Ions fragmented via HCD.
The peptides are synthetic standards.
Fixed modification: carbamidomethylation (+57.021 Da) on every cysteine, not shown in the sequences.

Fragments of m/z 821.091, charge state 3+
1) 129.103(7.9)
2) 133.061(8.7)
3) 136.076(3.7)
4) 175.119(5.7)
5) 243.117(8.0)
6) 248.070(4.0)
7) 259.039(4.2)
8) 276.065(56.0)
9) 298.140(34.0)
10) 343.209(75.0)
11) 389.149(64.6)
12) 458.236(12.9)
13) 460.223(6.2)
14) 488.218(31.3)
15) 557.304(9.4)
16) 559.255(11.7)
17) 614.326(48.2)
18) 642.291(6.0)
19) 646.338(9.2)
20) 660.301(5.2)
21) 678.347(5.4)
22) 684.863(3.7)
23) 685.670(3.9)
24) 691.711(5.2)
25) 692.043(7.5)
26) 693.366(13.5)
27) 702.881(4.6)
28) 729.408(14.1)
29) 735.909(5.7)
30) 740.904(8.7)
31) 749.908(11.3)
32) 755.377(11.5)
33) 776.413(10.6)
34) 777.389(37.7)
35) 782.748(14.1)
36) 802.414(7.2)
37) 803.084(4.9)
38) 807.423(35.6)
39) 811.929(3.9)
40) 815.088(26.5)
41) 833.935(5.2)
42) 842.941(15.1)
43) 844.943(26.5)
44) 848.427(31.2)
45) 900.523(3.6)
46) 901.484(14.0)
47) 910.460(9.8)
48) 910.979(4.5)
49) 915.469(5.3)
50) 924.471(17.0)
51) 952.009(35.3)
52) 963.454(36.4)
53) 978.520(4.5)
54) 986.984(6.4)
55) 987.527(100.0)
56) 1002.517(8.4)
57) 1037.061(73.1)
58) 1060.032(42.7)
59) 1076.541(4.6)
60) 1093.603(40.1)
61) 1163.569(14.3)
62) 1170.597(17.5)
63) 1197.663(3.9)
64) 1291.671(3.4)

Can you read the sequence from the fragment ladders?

With m/z 821.091 and charge 3+, the precursor has a neutral mass of 2460.251 Da.

Series: y; read from: C-terminus; start: water plus a proton (19.018):
y1 175.119: +156.101 = R
y3 343.209: +168.090 = tentatively A + P, order unknown
y4 458.236: +115.027 = D
y5 557.304: +99.068 = V
y6 614.326: +57.022 = G
y7 777.389: +163.063 = Y
y8 848.427: +71.038 = A
y9 963.454: +115.027 = D
y10 1076.541: +113.087 = L/I
y11 1163.569: +87.028 = S
y12 1291.671: +128.102 = K
Gap between the last y ion and the whole peptide (MH+): 1169.59 = a gap, left open

b-ion series, N-terminus onward, starting at 1.007 (a proton):
b2 276.065: +275.058 = tentatively C(+57.02) + D, order unknown
b3 389.149: +113.084 = L/I
b4 488.218: +99.069 = V
b5 559.255: +71.037 = A
b6 660.301: +101.046 = T
b? 1170.597: +510.296 = a gap, left open

Putting the steps together: [275.058]LVAT[510.296]KSLDAYGVD[168.090]R. This is not a full sequence. L stands for leucine or isoleucine, which have the same mass.

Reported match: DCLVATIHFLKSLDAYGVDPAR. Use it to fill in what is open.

Gap 275.058 -> DC[Carbamidomethyl] (275.058)
Gap 510.296 -> IHFL (510.295)
Gap 168.090 -> PA (168.090)
Peptide mass: 2460.247 Da (calculated).

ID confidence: 99%
Explained peaks: 175.119: y1, 343.209: y3, 458.236: y4, 557.304: y5, 614.326: y6, 777.389: y7, 848.427: y8, 963.454: y9, 1076.541: y10, 1163.569: y11, 1291.671: y12, 646.338: y12^2+, 702.881: y13^2+, 776.413: y14^2+, 844.943: y15^2+, 901.484: y16^2+, 952.009: y17^2+, 987.527: y18^2+, 1037.061: y19^2+, 691.711: y19^3+, 1093.603: y20^2+, 729.408: y20^3+, 782.748: y21^3+, 276.065: b2, 389.149: b3, 488.218: b4, 559.255: b5, 660.301: b6, 1170.597: b10, 693.366: b12^2+, 749.908: b13^2+, 807.423: b14^2+, 842.941: b15^2+, 924.471: b16^2+, 1002.517: b18^2+, 1060.032: b19^2+, 978.520: y18-H2O^2+, 642.291: b6-H2O, 755.377: b7-H2O, 740.904: b13-H2O^2+, 833.935: b15-H2O^2+, 915.469: b16-H2O^2+, 248.070: a2, 460.223: a4, 815.088: precursor-H2O^3+, 136.076: imm Y, 692.043: y19^3+ isotope